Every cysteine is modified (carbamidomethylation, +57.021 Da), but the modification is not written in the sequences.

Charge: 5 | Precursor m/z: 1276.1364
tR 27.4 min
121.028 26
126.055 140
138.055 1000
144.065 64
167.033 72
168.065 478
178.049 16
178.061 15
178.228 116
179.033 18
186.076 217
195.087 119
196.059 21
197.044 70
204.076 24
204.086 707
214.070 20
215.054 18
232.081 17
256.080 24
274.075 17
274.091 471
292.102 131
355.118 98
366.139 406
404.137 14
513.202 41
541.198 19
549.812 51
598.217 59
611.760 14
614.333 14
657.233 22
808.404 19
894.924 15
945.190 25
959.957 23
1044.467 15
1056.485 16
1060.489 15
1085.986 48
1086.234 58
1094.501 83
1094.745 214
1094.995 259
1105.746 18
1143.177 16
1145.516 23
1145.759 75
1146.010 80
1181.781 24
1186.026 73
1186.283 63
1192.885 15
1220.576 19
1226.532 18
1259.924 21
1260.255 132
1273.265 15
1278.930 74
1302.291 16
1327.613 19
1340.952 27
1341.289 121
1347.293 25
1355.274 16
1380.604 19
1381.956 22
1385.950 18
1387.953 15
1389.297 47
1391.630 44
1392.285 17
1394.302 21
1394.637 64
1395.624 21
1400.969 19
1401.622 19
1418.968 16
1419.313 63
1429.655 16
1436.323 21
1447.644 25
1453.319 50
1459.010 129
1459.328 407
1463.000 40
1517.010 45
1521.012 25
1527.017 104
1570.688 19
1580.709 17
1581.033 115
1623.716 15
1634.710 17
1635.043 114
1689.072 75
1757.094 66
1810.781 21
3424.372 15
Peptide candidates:
  GHCWGPGPTQCVN(HexNAc4Hex5NeuAc2)CSQFLRGQECVEECRVLQGLPR [high, 90%]
Modifications: an N-glycan of composition HexNAc4Hex5NeuAc2 on N13 | Elemental formula: C257H407N63O115S5 | Calculated monoisotopic mass: 6375.6540 Da | Precursor error: -1.3 ppm | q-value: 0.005 | Source protein: Receptor tyrosine-protein kinase erbB-2 (ERBB2, P04626) | Organism: Homo sapiens | Order not fixed by the main ion series: G1-H2, P6-E22, C23-E25, C27-R35
Matched peaks: HexNAc fragment oxonium 138.06; HexNAc oxonium 204.09; HexNAc-2H2O oxonium 168.07; NeuAc-H2O oxonium 274.09; HexHexNAc oxonium 366.14; Y1++++ iso2 1095.00; HexNAc-H2O oxonium 186.08; Y1++++ iso1 1094.75; NeuAc oxonium 292.10; b2 195.09; b3 355.12; Y1++++ 1094.50; HexNAc fragment oxonium 144.07; b5 598.22; y9++ 549.81; a4 513.20; HexHexNAcNeuAc oxonium 657.23; b4 541.20; y13++ 808.40; Y4+++ 1634.71; Y3+++ 1580.71; y32+++ 1273.27; b3++ 178.06; y10++ 614.33; CWG internal 404.14

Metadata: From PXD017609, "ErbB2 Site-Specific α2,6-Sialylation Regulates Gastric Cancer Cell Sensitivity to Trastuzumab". Biological source: Homo sapiens. Conditions of this sample: material: ErbB2 immunoprecipitate, gel band. The sample was digested using trypsin. Spectra were acquired by HCD fragmentation; the instrument was Orbitrap Fusion.